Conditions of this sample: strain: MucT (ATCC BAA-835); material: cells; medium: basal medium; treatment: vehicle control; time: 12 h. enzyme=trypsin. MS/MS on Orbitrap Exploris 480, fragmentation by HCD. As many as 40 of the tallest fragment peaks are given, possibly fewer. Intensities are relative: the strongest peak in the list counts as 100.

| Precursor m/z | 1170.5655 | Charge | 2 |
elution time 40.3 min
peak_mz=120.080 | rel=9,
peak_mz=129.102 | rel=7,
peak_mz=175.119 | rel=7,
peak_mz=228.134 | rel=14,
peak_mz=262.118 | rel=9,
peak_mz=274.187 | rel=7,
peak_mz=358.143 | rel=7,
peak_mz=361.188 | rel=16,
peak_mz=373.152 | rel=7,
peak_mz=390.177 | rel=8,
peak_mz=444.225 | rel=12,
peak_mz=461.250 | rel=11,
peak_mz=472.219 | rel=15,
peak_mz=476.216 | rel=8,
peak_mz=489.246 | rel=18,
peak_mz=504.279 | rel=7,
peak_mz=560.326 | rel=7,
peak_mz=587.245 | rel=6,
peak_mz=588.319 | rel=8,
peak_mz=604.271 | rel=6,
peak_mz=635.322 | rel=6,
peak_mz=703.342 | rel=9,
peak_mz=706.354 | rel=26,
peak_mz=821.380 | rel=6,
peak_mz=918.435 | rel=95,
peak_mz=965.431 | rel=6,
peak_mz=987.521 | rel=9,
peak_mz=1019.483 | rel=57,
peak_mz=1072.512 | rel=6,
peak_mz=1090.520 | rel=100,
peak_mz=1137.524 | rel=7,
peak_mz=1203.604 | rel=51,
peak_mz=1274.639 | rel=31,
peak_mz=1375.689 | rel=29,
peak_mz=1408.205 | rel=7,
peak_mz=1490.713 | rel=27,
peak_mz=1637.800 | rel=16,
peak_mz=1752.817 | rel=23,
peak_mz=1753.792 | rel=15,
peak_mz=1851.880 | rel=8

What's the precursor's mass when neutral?
Evaluating 2 × (m/z − 1.00728) gives 2339.116 Da.

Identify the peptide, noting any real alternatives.
VQGGFVDFDTAIATPDAMTEVR (99%)

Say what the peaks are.
- y1, 175.119
- y2, 274.187
- y4, 504.279
- y5, 635.322
- y6, 706.354
- y7, 821.380
- y8, 918.435
- y9, 1019.483
- y10, 1090.520
- y11, 1203.604
- y12, 1274.639
- y13, 1375.689
- y14, 1490.713
- y16, 1752.817
- y17, 1851.880
- b2, 228.134
- b5, 489.246
- b6, 588.319
- b7, 703.342
- b9, 965.431
- b11, 1137.524
- y10-H2O, 1072.512
- b5-NH3, 472.219
- a5, 461.250
- int GGF, 262.118
- int GGFV, 361.188
- int QGGF, 390.177
- imm(F), 120.080

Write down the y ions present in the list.
y1, y2, y4, y5, y6, y7, y8, y9, y10, y11, y12, y13, y14, y16 and y17.

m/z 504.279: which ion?
m/z 504.279 is y4: the last 4 residues (TEVR), charge 1+.

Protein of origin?
Large ribosomal subunit protein uL1 (rplA, B2UQY5), residues 105 to 126.

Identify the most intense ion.
m/z 1090.520 is identified as y10, representing the last 10 residues (ATPDAMTEVR), charge 1+.